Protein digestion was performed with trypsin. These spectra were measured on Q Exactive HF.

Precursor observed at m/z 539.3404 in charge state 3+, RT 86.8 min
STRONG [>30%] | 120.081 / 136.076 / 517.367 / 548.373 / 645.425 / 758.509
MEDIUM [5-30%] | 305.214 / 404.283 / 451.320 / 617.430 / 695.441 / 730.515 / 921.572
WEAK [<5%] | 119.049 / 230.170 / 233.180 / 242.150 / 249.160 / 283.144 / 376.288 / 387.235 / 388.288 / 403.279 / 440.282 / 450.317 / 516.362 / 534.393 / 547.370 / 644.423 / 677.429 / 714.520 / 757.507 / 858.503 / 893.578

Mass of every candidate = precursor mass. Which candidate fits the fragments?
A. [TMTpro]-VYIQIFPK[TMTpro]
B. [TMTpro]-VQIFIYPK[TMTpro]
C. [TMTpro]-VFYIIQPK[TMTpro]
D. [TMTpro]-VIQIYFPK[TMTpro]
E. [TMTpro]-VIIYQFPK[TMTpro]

Choice D ([TMTpro]-VIQIYFPK[TMTpro]). The number of matched b and y ions is 5 for A, 4 for B, 3 for C, 9 for D and 6 for E.

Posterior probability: 99%
Identified fragments:
imm F 120.081
imm Y 136.076
internal IQ 242.150
tag ion 305.214
a1 376.288
b1 404.283
y1 451.320
b2 517.367
y2 548.373
a3 617.430
b3 645.425
y3-H2O 677.429
y3 695.441
a4 730.515
b4 758.509
y4 858.503
a5 893.578
b5 921.572